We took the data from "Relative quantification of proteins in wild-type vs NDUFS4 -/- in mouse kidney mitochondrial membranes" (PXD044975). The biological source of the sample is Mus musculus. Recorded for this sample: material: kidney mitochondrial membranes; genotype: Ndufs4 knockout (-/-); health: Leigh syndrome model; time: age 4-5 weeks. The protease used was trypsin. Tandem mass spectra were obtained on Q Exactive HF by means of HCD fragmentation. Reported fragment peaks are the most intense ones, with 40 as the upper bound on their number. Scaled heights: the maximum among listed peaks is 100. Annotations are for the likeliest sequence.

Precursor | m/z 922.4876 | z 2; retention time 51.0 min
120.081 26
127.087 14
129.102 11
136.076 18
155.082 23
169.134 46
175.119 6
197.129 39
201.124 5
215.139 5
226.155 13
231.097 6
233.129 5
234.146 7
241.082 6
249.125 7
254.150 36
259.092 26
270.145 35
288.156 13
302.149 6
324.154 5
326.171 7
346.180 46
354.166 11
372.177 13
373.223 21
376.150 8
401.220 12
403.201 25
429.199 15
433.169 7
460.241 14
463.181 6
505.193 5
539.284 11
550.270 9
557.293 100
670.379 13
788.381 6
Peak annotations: 234.146 = y(2), 460.241 = y(4), 557.293 = y(5), 670.379 = y(6), 288.156 = b(3), 129.102 = y(1)-H2O, 539.284 = y(5)-H2O, 270.145 = b(3)-H2O, 254.150 = int. VGP, 324.154 = int. PPE, 376.150 = int. PYD, 505.193 = int. PYDE, 136.076 = immonium Y
ID: SSIVGPYDEIILPPESK
Estimated confidence: fairly confident
Modifications: none
Intensity explained: 40%
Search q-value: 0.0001
Protein match: Oxaloacetate tautomerase Fahd2a, mitochondrial (Fahd2a, Q3TC72)
Location: 138-154
Organism: Mus musculus
Precursor neutral mass: 1842.961 Da
Termini: one end was not made by the enzyme
Order not fixed by the main ion series: S1-I3, V4-I11, P14-E15, S16-K17